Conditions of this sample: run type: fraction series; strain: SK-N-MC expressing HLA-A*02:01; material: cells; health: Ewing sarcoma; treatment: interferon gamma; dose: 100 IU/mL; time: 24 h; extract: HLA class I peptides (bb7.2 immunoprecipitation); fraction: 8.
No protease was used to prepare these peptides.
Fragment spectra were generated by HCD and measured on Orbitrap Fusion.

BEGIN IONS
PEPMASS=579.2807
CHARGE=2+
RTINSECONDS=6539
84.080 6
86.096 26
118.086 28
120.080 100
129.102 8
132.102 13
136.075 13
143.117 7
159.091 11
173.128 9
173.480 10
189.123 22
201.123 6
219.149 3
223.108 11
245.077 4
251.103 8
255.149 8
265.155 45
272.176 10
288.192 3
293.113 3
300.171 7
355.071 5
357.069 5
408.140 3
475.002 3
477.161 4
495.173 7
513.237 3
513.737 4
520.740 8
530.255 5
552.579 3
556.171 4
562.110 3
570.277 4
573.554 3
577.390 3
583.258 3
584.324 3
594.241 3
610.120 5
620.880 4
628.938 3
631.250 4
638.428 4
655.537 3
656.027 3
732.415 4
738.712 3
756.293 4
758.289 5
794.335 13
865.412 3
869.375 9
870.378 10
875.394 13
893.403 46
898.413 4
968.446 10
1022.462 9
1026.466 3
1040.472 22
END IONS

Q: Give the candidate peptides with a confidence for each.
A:
  WLSYEDVFV | almost certain

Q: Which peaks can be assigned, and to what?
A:
86.096	immonium L/I
118.086	y1
120.080	immonium F
136.075	immonium Y
159.091	immonium W
173.128	int(LS-CO)
201.123	int(LS)
223.108	int(SY-CO)
245.077	int(ED)
251.103	int(SY)
265.155	y2
272.176	a2
293.113	int(YE)
300.171	b2
408.140	int(YED)
495.173	int(SYED)
570.277	precursor-H2O^2+
794.335	b6
865.412	a7
875.394	b7-H2O
893.403	b7
1022.462	b8-H2O
1040.472	b8

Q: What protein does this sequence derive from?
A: Fatty acid CoA ligase Acsl3 (ACSL3, O95573), residues 134 to 142.

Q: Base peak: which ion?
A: The ion immonium F gives the peak at m/z 120.080; it corresponds to the immonium ion of phenylalanine.

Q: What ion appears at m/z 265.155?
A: The peak at m/z 265.155 is assigned to y2, which represents the last 2 residues (FV), charge 1+.

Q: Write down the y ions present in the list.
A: y1 and y2.